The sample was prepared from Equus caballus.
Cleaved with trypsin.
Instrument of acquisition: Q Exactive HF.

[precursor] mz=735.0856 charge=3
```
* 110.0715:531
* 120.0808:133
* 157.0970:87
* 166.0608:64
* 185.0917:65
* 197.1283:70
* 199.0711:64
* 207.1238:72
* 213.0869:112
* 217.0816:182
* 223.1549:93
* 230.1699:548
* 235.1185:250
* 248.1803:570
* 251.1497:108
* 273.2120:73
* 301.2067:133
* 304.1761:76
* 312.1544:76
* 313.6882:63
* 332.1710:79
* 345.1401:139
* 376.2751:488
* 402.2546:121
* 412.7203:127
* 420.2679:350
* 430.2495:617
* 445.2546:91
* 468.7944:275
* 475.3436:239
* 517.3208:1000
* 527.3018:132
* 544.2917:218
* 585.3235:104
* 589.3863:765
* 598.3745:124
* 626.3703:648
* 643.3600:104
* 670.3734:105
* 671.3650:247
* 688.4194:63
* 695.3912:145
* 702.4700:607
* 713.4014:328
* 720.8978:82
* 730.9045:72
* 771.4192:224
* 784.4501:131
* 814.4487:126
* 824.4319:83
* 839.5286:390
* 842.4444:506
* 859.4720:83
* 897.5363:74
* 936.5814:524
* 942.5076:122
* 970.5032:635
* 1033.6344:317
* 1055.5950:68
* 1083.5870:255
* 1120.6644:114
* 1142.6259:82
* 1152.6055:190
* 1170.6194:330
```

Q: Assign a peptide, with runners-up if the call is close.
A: [+229.1629]-AEPVSEQLSPPHLNVK[+229.1629]
Certainty: almost certain

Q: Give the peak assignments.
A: [(376.2751, "y1"), (475.3436, "y2"), (589.3863, "y3"), (702.4700, "y4"), (839.5286, "y5"), (420.2679, "y5++"), (936.5814, "y6"), (468.7944, "y6++"), (1033.6344, "y7"), (517.3208, "y7++"), (1120.6644, "y8"), (301.2067, "b1"), (430.2495, "b2"), (527.3018, "b3"), (626.3703, "b4"), (713.4014, "b5"), (842.4444, "b6"), (970.5032, "b7"), (1083.5870, "b8"), (1170.6194, "b9"), (695.3912, "b5-H2O"), (824.4319, "b6-H2O"), (1152.6055, "b9-H2O"), (273.2120, "a1"), (402.2546, "a2"), (598.3745, "a4"), (814.4487, "a6"), (942.5076, "a7"), (1055.5950, "a8"), (1142.6259, "a9"), (157.0970, "internal SP-CO"), (185.0917, "internal SP"), (197.1283, "internal PV"), (199.0711, "internal SE-H2O"), (207.1238, "internal PH-CO"), (217.0816, "internal SE"), (223.1549, "internal HL-CO"), (235.1185, "internal PH"), (251.1497, "internal HL"), (332.1710, "internal PPH"), (345.1401, "internal SEQ"), (445.2546, "internal PPHL"), (110.0715, "H immonium"), (230.1699, "whole tag")]

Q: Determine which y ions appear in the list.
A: y1, y2, y3, y4, y5, y6, y7 and y8.

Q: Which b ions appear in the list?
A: b1, b2, b3, b4, b5, b6, b7, b8 and b9.

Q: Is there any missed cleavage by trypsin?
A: No missed cleavages.

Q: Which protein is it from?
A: Cardiomyopathy-associated protein 5 (CMYA5, A0A3Q2HGQ7), residues 575 to 590.